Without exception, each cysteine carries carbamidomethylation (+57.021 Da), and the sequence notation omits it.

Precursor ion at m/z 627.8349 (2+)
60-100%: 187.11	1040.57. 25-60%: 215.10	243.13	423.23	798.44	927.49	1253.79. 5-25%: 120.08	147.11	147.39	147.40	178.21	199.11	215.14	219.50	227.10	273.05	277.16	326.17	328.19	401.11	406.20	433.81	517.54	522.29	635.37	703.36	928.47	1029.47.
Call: DVLEYIVFEK [0.99]
Modified residues: none; Molecular formula: C60H91N11O18; Calculated mass: 1253.6544 Da; Precursor mass error: +0.7 ppm; Share of listed intensity explained: 75%; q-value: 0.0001; Precursor neutral mass: 1253.655 Da; Order not fixed by the main ion series: D1-V2, F8-E9
Peaks accounted for: 187.11 [a(2)] | 1040.57 [y(8)] | 798.44 [y(6)] | 215.10 [b(2)] | 927.49 [y(7)] | 423.23 [y(3)] | 243.13 [int. LE] | 522.29 [y(4)] | 406.20 [y(3)-NH3] | 215.14 [int. LE-CO] | 328.19 [b(3)] | 635.37 [y(5)] | 147.11 [y(1)] | 120.08 [imm(F)] | 277.16 [int. YI]

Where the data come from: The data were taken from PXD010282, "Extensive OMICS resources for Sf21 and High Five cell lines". The study covers Spodoptera frugiperda and Trichoplusia ni. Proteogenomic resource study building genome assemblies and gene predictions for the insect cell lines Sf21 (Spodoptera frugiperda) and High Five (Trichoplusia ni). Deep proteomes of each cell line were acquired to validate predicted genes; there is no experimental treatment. Experimental condition: strain: High Five; material: cells; extract: tryptic peptides, high pH reversed-phase prefractionated; method: MaxQuant Andromeda peak list, HCD FTMS. Digest: trypsin. These are deconvoluted peaks, so an ion of higher charge, the precursor included, can appear at its 1+ m/z.